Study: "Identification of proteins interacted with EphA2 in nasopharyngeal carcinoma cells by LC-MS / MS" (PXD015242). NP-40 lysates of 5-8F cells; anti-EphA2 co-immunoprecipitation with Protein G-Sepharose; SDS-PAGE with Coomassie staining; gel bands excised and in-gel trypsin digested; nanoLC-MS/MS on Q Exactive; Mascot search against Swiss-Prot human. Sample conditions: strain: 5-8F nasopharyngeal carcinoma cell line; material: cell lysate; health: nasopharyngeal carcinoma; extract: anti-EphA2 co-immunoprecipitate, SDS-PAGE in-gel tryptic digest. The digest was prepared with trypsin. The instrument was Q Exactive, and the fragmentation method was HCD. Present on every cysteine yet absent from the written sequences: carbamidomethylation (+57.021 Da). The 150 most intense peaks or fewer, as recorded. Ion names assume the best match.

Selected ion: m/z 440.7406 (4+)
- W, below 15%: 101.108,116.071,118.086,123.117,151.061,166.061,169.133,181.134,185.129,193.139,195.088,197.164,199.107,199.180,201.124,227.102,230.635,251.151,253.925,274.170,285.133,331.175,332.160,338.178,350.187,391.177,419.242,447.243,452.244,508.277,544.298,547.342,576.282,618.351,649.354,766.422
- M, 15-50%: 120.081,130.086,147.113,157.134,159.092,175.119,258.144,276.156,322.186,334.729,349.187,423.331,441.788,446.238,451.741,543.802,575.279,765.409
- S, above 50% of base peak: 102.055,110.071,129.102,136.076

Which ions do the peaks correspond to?
a1 101.108, Imm-E 102.055, Imm-H 110.071, Imm-F 120.081, y1-H2O 129.102, y1-NH3 130.086, Imm-Y 136.076, y1 147.113, int(AL-CO) 157.134, int(AL) 185.129, int(PE-CO) 199.107, int(PE) 227.102, int(LH) 251.151, y2-H2O 258.144, y2 276.156, int(HF) 285.133, int(ALH) 322.186, b3-H2O 331.175, b3-NH3 332.160, b3 349.187, b3 isotope 350.187, y3 391.177, b4 446.238, b4 isotope 447.243, y7^2+ 451.741, y7^2+ isotope 452.244, y8^2+ 508.277, y9^2+ 543.802, b5 575.279, b5 isotope 576.282, y5 618.351, y11-NH3^2+ 649.354, y6 765.409

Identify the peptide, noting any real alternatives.
KGYPEVALHFVKDEK
Estimated confidence: 99%
Competing matches: none

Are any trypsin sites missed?
2, namely after K1 and K12.

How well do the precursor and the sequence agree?
The calculated m/z equals 440.7399; accordingly, the error equals +1.6 ppm.